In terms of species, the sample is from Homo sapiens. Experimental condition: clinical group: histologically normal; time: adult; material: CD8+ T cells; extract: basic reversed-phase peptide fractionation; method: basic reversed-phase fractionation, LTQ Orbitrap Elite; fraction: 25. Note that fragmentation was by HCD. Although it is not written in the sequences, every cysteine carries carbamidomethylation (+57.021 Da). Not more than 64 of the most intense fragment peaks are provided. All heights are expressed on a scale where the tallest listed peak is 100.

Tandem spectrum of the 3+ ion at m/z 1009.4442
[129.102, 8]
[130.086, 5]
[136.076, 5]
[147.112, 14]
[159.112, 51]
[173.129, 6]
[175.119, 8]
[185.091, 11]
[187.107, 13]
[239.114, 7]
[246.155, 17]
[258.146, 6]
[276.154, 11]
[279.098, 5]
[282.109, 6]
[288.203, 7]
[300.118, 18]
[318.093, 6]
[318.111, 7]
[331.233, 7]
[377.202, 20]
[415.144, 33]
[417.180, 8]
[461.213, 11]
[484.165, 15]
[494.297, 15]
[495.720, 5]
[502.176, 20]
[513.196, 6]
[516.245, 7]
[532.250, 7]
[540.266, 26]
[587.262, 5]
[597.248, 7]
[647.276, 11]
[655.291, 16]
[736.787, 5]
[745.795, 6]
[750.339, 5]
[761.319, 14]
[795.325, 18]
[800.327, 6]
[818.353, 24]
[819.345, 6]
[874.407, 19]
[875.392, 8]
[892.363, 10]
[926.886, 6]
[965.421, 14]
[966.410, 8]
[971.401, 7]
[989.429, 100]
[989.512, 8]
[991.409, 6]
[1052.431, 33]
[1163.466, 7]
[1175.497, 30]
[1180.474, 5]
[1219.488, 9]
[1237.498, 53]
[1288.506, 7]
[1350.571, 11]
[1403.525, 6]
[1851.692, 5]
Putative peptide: SVPPHEADNLDPSDDSLGQSFYDYTEK
Conf.: 90%
Modified residues: none | Calculated monoisotopic mass: 3025.3101 Da | Explained intensity: 38% | Source protein: Sorting nexin-27 (SNX27, Q96L92) | Measured neutral mass: 3025.311 Da | Order not fixed by the main ion series: S1-V2, P3-S20
Fragment ions:
147.11 → y1
276.15 → y2
377.20 → y3
540.27 → y4
655.29 → y5
818.35 → y6
965.42 → y7
187.11 → b2
129.10 → y1-H2O
130.09 → y1-NH3
258.15 → y2-H2O
159.11 → a2
282.11 → internal DPS-H2O
300.12 → internal DPS
318.09 → internal SDD
415.14 → internal DPSD
461.21 → internal PPHE
502.18 → internal PSDDS
513.20 → internal SFYD
532.25 → internal PPHEA
647.28 → internal PPHEAD
136.08 → Imm-Y